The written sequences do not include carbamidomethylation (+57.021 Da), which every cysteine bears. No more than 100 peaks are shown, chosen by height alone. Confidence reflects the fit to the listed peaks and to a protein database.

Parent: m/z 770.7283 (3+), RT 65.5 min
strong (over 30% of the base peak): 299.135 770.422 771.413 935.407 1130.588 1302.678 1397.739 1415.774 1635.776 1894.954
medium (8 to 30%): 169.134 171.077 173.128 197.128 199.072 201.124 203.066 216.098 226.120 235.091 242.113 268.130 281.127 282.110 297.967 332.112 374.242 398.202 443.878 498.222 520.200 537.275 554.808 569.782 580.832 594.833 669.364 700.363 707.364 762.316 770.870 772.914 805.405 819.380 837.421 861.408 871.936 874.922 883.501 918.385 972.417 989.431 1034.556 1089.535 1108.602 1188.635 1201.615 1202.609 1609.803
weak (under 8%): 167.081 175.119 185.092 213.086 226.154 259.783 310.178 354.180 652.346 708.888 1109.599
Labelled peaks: b2-17 = 199.072 | b2 = 216.098 | b3-18 = 299.135 | y3 = 374.242 | b4-18 = 398.202 | internal PSTPD[Cation:Na] = 520.200 | y10^2+ = 554.808 | y6-17 = 652.346 | y6 = 669.364 | y15^2+ = 805.405 | y8 = 883.501 | b9-17 = 918.385 | b9 = 935.407 | y10 = 1108.602 | y10 iso1 = 1109.599 | y15 = 1609.803 | y18 = 1894.954
Assignment: QSTVPSTPDPVAPQLTTGHNLK, carrying a sodium ion in place of a proton (+21.982 Da) at an undetermined site - 40%

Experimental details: Sample conditions: organism: Cuerna striata; material: spermatostyles (pooled from several males); extract: SDS-PAGE gel slice, in-gel tryptic digest; fraction: gel slice 3. Digestion protease: trypsin. Mass spectrometer used: Orbitrap Fusion Lumos.